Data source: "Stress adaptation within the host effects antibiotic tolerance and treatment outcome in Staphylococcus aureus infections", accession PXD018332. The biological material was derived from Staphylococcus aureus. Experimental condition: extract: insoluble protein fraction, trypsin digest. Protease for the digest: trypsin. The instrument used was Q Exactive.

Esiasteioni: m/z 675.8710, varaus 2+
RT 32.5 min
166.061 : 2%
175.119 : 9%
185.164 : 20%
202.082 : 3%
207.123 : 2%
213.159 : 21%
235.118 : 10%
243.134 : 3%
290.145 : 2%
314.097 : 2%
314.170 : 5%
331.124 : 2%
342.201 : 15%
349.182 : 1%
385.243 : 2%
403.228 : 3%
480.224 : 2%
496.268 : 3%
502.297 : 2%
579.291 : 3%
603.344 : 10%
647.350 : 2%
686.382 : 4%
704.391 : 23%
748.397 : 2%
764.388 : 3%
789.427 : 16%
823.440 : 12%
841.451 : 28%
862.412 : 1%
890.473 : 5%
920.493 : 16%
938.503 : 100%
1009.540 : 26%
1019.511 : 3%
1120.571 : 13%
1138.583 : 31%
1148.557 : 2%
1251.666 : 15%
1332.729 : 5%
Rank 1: VLEAPHTTVIDR, 0.99
Formula: C59H99N17O19
Theoretical neutral mass: 1349.7303 Da
Cleavages seen: 11 of 11
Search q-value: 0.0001
Taxon: Staphylococcus aureus
Residues the ladder does not order: none
Explained peaks:
- y1+, 175.119
- y2+, 290.145
- y3+, 403.228
- y4+, 502.297
- y5+, 603.344
- y6+, 704.391
- y7+, 841.451
- y8+, 938.503
- y9+, 1009.540
- y10+, 1138.583
- y11+, 1251.666
- b2+, 213.159
- b3+, 342.201
- b6+, 647.350
- b7+, 748.397
- y6-H2O+, 686.382
- y7-H2O+, 823.440
- y8-H2O+, 920.493
- y9-H2O++, 496.268
- y10-H2O+, 1120.571
- a2+, 185.164
- internal PH-CO, 207.123
- internal PH, 235.118
- internal LE, 243.134
- internal LEA, 314.170
Likely co-fragmented peptide: SNEETPIVMSSR (2+, m/z 675.32): b2+ 202.082, b3+ 331.124, y3+ 349.182, y4+ 480.224, y5+ 579.291, y7+ 789.427, y8+ 890.473, y9+ 1019.511, y10+ 1148.557